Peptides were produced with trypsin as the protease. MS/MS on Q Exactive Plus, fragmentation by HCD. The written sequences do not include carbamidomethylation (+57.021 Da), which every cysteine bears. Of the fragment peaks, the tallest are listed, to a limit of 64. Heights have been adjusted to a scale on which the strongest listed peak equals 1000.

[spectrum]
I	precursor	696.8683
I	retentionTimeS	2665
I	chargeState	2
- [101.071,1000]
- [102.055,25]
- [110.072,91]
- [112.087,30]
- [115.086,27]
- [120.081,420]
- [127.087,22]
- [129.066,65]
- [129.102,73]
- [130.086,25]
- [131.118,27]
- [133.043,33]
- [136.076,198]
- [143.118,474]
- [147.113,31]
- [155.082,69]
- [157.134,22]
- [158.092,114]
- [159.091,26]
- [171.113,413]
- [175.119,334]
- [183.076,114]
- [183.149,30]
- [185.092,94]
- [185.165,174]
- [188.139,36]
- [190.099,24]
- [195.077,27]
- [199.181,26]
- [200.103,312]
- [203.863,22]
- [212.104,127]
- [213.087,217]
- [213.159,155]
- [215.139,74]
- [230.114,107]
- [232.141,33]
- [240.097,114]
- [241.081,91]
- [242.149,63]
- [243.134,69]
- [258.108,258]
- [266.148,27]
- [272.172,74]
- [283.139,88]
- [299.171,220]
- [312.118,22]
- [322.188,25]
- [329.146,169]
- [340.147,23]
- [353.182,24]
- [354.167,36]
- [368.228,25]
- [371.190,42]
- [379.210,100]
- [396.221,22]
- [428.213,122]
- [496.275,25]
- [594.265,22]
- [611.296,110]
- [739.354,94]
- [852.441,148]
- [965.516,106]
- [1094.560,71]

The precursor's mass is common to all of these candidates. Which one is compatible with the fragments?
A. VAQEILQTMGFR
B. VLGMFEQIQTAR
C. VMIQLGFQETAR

Pick A, VAQEILQTMGFR. Ion types: b and y; matched: 11 for A, 2 for B and 1 for C.

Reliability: almost certain, 99%
Annotation: [(101.071, "imm(Q)"), (143.118, "a2"), (120.081, "imm(F)"), (171.113, "b2"), (175.119, "y1"), (299.171, "b3"), (329.146, "internal-AQE"), (852.441, "y7"), (428.213, "b4"), (158.092, "y1-NH3"), (611.296, "y5"), (965.516, "y8"), (379.210, "y3"), (739.354, "y6"), (1094.560, "y9"), (371.190, "internal-QEI"), (112.087, "imm(R-NH3)"), (322.188, "y2"), (102.055, "imm(E)"), (353.182, "internal-QEI-H2O"), (594.265, "y5-NH3")]